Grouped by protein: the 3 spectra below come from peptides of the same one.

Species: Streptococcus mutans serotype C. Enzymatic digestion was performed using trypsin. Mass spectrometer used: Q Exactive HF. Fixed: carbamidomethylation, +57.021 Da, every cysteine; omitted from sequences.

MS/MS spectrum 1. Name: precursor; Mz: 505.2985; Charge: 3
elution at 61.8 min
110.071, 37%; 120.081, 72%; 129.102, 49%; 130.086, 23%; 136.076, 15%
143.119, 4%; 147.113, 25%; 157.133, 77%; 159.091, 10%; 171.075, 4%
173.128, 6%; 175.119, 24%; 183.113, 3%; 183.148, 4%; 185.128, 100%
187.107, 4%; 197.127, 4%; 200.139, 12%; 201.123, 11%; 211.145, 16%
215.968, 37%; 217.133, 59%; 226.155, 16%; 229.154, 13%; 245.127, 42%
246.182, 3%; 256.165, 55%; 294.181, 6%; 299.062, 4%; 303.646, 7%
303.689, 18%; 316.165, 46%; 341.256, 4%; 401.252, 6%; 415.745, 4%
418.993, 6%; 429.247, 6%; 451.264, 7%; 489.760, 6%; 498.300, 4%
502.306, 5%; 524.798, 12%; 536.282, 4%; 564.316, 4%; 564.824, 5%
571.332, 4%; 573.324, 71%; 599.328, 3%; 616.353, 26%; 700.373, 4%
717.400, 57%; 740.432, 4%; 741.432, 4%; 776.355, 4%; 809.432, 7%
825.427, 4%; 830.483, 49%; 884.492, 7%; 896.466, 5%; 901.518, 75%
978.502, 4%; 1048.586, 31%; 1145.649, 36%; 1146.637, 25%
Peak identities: y(1) +R = 175.119; y(4) +AQK = 502.306; y(5) +N = 616.353; y(6) +T = 717.400; y(7) +L = 830.483; y(7)^2 = 415.745; y(8) +A = 901.518; y(8)^2 = 451.264; y(9) +F = 1048.586; y(9)^2 = 524.798; y(10) +P = 1145.649; y(10)^2 = 573.324; b(2) +IA = 185.128; b(3) +A = 256.165; y(5)-NH3 = 599.328; y(6)-NH3 = 700.373; y(8)-NH3 = 884.492; y(10)-H2O^2 = 564.316; a(2) = 157.133; int LP-CO = 183.148; int LP = 211.145; int PF-CO = 217.133; int PF = 245.127; int PFA = 316.165; int ALPF = 429.247; imm(F) = 120.081
Candidates, best first:
* IAALPFALTNAQKR (near certain)

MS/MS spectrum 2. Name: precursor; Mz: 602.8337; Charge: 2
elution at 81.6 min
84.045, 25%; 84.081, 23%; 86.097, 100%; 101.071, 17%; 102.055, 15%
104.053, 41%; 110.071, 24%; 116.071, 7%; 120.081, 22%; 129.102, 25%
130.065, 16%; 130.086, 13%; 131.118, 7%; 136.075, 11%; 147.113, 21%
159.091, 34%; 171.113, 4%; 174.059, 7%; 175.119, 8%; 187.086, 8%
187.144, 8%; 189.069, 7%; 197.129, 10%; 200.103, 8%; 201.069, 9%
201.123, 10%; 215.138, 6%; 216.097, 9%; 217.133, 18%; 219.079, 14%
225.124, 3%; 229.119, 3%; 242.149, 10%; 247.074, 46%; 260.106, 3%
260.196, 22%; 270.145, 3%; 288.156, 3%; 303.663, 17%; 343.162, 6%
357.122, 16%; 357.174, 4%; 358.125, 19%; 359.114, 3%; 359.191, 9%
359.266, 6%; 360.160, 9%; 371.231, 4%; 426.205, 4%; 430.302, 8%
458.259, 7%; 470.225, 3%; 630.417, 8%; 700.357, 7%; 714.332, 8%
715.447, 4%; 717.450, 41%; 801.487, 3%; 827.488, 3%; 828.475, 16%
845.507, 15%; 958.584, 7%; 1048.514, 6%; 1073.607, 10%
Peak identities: y(1) +K = 147.113; y(2) +L = 260.196; y(3) +V = 359.266; y(4) +A = 430.302; y(6) +SL = 630.417; y(7) +S = 717.450; y(8) +Q = 845.507; y(9) +L = 958.584; y(10) +D = 1073.607; b(2) +MD = 247.074; b(3) +L = 360.160; y(1)-H2O = 129.102; y(1)-NH3 = 130.086; y(8)-H2O = 827.488; y(8)-NH3 = 828.475; a(2) = 219.079; int AV = 171.113; int SL = 201.123; int QS = 216.097; int DL = 229.119; int LQ = 242.149; int SSL-H2O = 270.145; int SSL = 288.156; int DLQ = 357.174; int SSLA = 359.191; int SLAV = 371.231; imm(Q-NH3) = 84.045; imm(K-NH3) = 84.081; imm(L/I) = 86.097; imm(Q) = 101.071; imm(M) = 104.053
Candidates, best first:
* MDLQSSLAVLK (near certain)

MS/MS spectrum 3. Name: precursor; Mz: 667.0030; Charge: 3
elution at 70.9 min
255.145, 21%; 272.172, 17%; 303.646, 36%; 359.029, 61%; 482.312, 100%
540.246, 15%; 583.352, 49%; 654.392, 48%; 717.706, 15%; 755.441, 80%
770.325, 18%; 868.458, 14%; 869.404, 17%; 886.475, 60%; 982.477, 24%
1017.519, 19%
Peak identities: y(2) +PR = 272.172; y(4) +PI = 482.312; y(5) +T = 583.352; y(6) +A = 654.392; y(7) +T = 755.441; y(8) +M = 886.475; y(9) +M = 1017.519; b(7) = 770.325; b(8) +V = 869.404; b(9) +L = 982.477; y(2)-NH3 = 255.145; y(8)-H2O = 868.458; b(5)-H2O = 540.246
Candidates, best first:
* EKGENPDVLMMTATPIPR (near certain)

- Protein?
  ATP-dependent DNA helicase RecG (recG, A0AAX1K265).

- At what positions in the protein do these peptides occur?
  MDLQSSLAVLK (1-11), IAALPFALTNAQKR (246-259), EKGENPDVLMMTATPIPR (394-411).

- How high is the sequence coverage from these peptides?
  43 of the 671 residues, or 6%.